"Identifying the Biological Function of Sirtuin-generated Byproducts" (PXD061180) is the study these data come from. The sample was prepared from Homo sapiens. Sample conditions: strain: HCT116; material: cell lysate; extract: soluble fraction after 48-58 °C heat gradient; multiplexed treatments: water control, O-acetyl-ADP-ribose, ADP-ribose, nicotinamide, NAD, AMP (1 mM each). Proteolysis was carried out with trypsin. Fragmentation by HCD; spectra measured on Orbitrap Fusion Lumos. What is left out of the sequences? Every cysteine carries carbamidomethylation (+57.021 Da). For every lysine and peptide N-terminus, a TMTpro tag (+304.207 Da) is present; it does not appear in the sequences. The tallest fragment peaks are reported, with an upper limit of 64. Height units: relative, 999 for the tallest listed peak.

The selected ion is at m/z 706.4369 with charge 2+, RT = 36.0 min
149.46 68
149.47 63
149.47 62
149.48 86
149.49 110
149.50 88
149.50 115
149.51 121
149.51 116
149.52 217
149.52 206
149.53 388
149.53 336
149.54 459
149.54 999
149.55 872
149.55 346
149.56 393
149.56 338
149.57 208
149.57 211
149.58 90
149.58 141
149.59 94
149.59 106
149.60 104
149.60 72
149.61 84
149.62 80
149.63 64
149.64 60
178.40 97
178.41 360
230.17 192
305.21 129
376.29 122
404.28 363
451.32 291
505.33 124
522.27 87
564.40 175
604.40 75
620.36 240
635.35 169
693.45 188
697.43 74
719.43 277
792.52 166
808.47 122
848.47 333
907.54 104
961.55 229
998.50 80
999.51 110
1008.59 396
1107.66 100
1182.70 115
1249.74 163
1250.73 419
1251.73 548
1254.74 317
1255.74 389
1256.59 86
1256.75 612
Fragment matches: y1 +K 451.32, y2 +L 564.40, y3 +E 693.45, y4 +V 792.52, y5 +D 907.54, y6 +T 1008.59, b1 +V 404.28, b2 +T 505.33, b3 +D 620.36, b4 +V 719.43, b5 +E 848.47, b6 +L 961.55, a1 376.29, precursor-H2O^2 697.43, whole tag 305.21
Possible peptides:
1) VTDVELK - 99%
Modifications: only the fixed ones | Precursor mass error: +0.9 ppm | Intensity explained: 23% | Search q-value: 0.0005 | Protein: Ubiquitin carboxyl-terminal hydrolase 32 (USP32, Q8NFA0) | Organism: Homo sapiens | Observed mass: 1410.859 Da | Order taken from the database: none